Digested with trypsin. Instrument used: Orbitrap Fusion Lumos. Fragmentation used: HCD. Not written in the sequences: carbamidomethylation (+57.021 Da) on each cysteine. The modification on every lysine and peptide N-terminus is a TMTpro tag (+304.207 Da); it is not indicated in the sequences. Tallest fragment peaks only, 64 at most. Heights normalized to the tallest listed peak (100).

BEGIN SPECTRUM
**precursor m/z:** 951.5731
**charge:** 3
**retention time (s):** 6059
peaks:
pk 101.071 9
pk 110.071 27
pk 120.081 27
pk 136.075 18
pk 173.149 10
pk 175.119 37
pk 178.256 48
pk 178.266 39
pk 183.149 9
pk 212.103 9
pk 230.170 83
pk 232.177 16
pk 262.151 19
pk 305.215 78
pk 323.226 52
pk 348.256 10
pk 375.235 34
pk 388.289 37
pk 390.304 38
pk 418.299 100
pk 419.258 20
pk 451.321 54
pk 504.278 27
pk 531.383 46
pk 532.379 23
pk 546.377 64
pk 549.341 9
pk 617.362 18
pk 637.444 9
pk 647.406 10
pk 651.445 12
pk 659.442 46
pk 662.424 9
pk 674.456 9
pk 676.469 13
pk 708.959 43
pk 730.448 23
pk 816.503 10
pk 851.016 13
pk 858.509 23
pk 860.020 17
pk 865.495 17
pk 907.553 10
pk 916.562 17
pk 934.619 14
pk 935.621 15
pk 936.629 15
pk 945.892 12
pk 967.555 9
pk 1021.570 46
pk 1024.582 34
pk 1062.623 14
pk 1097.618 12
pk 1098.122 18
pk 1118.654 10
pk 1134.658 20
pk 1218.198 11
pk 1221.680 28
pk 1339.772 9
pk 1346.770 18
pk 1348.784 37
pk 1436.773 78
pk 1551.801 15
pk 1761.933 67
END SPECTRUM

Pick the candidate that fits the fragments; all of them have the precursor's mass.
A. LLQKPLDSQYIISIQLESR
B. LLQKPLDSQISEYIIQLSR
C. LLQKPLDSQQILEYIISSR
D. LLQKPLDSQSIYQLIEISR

Answer: D
Totals of matched b and y ions: 17 for A, 20 for B, 16 for C and 25 for D.

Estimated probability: 90%
Peak identities:
b1 418.299
tag ion 305.215
y12 1436.773
y15 1761.933
b4++ 546.377
b3 659.442
y8 1021.570
b2 531.383
b7++ 708.959
a1 390.304
y1 175.119
y3 375.235
y10 1221.680
y4 504.278
y7 858.509
y6 730.448
y9 1134.658
y2 262.151
y16++ isotope 1098.122
y5 617.362
Y immonium 136.075
b11++ 916.562
b10++ 860.020
y13 1551.801
b10-H2O++ 851.016
b6++ 651.445
prec-NH3+++ 945.892
y16++ 1097.618
y18++ 1218.198
b9++ 816.503
b14++ 1118.654
b11-H2O++ 907.553
Q immonium 101.071
int(LQK) 674.456